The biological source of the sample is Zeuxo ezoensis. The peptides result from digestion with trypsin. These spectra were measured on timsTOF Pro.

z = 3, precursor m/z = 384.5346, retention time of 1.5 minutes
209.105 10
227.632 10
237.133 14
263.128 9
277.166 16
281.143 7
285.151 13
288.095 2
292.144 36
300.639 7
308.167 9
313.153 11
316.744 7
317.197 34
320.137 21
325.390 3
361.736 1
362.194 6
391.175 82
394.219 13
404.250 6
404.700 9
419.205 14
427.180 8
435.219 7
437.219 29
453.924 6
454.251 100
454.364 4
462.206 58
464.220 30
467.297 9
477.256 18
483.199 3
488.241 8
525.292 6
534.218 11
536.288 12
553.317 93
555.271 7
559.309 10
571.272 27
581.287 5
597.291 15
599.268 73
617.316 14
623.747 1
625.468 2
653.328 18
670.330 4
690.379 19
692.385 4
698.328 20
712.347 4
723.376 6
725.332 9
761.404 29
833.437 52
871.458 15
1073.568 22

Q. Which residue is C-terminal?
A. R (arginine).

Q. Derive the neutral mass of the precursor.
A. In daltons, 1150.582, from (m/z − 1.00728) × 3.

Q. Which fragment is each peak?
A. 317.197 (y3 +AAR); 454.251 (y4 +H); 227.632 (y4++); 553.317 (y5 +V); 277.166 (y5++); 690.379 (y6 +H); 761.404 (y7 +A); 320.137 (b3 +(-17.03)-QAH); 391.175 (b4 +A); 462.206 (b5 +A); 599.268 (b6 +H); 698.328 (b7 +V); 437.219 (y4-NH3); 536.288 (y5-NH3); 292.144 (a3); 571.272 (a6); 209.105 (internal AH); 237.133 (internal HV)

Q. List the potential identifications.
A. (-17.03)-QAHAAHVHAAR - firm

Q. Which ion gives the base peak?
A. The annotation at m/z 454.251 is y4, which stands for the last 4 residues (HAAR), charge 1+.